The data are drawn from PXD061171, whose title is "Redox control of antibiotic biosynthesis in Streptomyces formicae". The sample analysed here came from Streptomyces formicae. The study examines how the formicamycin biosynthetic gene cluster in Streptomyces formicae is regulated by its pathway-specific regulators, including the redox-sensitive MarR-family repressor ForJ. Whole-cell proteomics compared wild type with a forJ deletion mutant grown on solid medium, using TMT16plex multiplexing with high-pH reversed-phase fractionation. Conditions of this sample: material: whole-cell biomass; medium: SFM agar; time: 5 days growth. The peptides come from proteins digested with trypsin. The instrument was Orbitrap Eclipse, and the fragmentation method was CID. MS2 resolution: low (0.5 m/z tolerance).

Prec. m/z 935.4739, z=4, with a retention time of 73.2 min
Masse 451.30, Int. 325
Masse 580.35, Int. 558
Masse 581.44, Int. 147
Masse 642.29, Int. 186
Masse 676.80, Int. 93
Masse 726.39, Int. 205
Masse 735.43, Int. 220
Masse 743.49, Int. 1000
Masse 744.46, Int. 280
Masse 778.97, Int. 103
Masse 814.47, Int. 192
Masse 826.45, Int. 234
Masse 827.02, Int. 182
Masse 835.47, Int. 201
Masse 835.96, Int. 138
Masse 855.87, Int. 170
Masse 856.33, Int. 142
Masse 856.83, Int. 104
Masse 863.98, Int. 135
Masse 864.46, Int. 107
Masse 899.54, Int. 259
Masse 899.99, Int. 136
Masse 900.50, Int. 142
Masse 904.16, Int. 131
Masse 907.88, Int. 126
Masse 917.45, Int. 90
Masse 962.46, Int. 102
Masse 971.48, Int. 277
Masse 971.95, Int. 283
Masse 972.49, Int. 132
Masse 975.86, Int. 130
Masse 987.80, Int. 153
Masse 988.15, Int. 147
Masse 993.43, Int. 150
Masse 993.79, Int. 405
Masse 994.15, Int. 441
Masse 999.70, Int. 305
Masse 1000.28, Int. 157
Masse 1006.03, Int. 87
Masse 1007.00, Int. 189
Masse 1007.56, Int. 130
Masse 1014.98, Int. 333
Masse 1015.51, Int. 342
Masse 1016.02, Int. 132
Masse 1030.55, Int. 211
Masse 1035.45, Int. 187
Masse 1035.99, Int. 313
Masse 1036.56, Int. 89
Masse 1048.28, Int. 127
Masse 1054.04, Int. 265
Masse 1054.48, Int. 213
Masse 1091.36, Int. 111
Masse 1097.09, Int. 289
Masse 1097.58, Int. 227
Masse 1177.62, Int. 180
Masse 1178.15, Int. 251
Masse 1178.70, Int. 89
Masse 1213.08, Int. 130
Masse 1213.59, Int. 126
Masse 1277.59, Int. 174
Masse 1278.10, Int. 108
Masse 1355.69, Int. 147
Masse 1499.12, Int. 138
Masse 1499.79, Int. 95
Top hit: K[TMTpro]GFDGASC[Carbamidomethyl]GVSVSIGSQSPDIAQGVDTAYEK[TMTpro]
Reliability: uncertain, 60%
Alternatives: [TMTpro]-KGFDGASC[Carbamidomethyl]GVSVSIGSQSPDIAQGVDTAYEK[TMTpro] (outside chance, 35%)
The peaks do not settle the modification site.
From protein: S-adenosylmethionine synthase (metK, A0A291Q450) | Protein positions: 83-113 | Protein's organism: Streptomyces formicae | Neutral mass: 3737.866 Da
Peak identities for the leading candidate: y1 at 451.30; y2 at 580.35; y2 13C at 581.44; b10 2+ at 642.29; b4-NH3 or b12 2+ at 735.43; y3 at 743.49; y3 13C at 744.46; b13 2+ at 778.97; y4 at 814.47; b14 2+ at 835.47; b15 2+ at 863.98; b17-H2O 2+ at 962.46; b17 2+ at 971.95; b18-H2O 2+ at 1006.03; y16 2+ at 1007.00; b18 2+ at 1014.98; y6 at 1030.55; y17 2+ at 1035.99; b19-H2O 2+ at 1054.48; b21 2+ at 1177.62; b22 2+ at 1213.08; b23 2+ at 1277.59; y22 2+ at 1278.10